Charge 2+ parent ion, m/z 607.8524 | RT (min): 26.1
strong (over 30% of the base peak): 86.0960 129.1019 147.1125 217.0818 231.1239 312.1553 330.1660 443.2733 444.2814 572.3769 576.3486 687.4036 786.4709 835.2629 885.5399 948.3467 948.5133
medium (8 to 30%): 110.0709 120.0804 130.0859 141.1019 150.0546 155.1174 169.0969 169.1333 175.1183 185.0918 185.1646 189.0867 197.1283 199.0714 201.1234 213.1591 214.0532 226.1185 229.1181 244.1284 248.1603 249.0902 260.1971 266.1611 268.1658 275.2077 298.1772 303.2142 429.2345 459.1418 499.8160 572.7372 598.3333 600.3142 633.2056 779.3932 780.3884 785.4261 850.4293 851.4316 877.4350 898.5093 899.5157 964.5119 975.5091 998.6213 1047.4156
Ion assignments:
- y1, 147.1125
- y2, 248.1603
- y4, 444.2814
- y5, 572.3769
- y6, 687.4036
- y7, 786.4709
- y8, 885.5399
- y8++, 443.2733
- y9, 998.6213
- y9++, 499.8160
- b2, 217.0818
- b3, 330.1660
- b4, 429.2345
- y1-H2O, 129.1019
- y1-NH3, 130.0859
- b2-H2O, 199.0714
- b3-H2O, 312.1553
- a2, 189.0867
- internal PV-CO, 169.1333
- internal IV-CO, 185.1646
- internal PV, 197.1283
- internal VT, 201.1234
- internal IV, 213.1591
- internal DK, 244.1284
- internal PVT, 298.1772
- immonium L/I, 86.0960
Peptide call: DTIVVDKPVTK (99%)
Molecular formula: C54H95N13O18
Monoisotopic mass: 1213.6918 Da
Explained intensity: 57%
Backbone bonds with an ion: 8 of 10
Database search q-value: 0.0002
Organism: Prevotella intermedia
Observed mass: 1213.690 Da
Residues the ladder does not order: D1-T2, P8-V9

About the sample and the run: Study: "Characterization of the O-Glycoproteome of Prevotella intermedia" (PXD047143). This sample is of Prevotella intermedia ATCC 25611 = DSM 20706 origin. Enzyme: trypsin. Spectra from Orbitrap Fusion Lumos.